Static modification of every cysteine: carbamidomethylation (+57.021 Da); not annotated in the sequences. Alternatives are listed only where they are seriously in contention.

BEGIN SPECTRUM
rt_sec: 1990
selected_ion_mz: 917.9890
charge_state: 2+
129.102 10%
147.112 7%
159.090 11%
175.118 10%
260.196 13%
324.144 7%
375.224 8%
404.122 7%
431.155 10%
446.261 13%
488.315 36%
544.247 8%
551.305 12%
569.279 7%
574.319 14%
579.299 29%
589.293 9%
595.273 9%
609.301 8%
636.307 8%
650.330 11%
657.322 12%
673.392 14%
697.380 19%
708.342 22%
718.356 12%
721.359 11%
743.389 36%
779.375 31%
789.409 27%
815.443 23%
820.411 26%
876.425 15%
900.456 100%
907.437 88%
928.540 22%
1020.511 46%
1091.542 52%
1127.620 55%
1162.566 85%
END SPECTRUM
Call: LAAWHEAQIAAVQADLK
How sure: confident, 99%
PTMs: none | Molecular formula: C83H131N23O24 | Theoretical neutral mass: 1833.9737 Da | Backbone bonds with an ion: 13 of 16 | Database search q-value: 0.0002 | Protein match: MICOS complex subunit MIC60 (PPAR00522_LOCUS10287, A0A6U0VF67) | Location: 126-142
Fragment matches: 147.112 is y1, 260.196 is y2, 375.224 is y3, 446.261 is y4, 574.319 is y5, 673.392 is y6, 815.443 is y8, 928.540 is y9, 1127.620 is y11, 697.380 is y13(2+), 579.299 is b5, 708.342 is b6, 779.375 is b7, 907.437 is b8, 1020.511 is b9, 1091.542 is b10, 129.102 is y1-H2O, 551.305 is a5, 324.144 is int(WH), 159.090 is imm(W)

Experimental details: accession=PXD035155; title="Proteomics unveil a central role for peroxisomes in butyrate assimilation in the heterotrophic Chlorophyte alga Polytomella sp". The origin of the sample is Polytomella sp. SAG 198.80. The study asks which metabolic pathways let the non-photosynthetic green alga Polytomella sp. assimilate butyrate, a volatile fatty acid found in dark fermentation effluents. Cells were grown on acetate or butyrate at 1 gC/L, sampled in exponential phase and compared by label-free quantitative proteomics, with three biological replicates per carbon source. Recorded for this sample: strain: SAG 198.80; material: cells; medium: HAP medium with acetate (1 gC/L); time: exponential growth phase. Proteolysis was carried out with trypsin. Source instrument: Q Exactive HF.